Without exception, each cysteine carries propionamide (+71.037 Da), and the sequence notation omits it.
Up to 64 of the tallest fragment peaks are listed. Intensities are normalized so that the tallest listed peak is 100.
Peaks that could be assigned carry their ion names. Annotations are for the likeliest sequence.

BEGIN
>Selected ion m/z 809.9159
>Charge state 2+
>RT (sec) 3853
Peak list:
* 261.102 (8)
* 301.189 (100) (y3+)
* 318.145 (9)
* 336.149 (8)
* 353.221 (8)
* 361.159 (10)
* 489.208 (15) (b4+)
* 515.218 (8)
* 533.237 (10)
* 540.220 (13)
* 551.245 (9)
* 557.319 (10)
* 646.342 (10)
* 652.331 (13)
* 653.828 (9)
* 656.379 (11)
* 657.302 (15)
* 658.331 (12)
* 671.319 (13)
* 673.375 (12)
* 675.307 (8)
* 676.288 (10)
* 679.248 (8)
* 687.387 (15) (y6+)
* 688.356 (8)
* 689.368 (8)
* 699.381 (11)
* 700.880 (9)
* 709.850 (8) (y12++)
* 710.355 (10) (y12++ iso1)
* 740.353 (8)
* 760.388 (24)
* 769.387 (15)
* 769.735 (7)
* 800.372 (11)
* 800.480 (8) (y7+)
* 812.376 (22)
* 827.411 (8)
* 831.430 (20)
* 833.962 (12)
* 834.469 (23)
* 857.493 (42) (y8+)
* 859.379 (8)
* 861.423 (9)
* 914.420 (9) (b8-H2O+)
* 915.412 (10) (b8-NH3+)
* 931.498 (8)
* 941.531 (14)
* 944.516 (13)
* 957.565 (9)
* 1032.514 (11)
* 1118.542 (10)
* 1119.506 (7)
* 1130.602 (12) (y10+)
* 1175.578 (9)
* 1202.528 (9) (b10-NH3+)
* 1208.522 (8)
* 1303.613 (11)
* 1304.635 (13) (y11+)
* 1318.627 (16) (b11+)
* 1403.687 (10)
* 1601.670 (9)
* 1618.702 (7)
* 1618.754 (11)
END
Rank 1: SINCCVGLCLVPGK - 99%
Molecular formula: C68H119N19O20S3
Calculated mass: 1617.8041 Da
Share of listed intensity explained: 32%
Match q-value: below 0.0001
Protein match: C2 calcium-dependent domain-containing protein 4C (C2CD4C, Q8TF44)
Residues: 341-354
Species: Homo sapiens
Order not fixed by the main ion series: S1-I2, C5-V6, C9-V11, P12-K14

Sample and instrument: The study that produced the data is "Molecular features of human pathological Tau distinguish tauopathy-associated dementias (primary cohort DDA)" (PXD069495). The specimen is from Homo sapiens. Protease: trypsin. Measured on timsTOF Pro.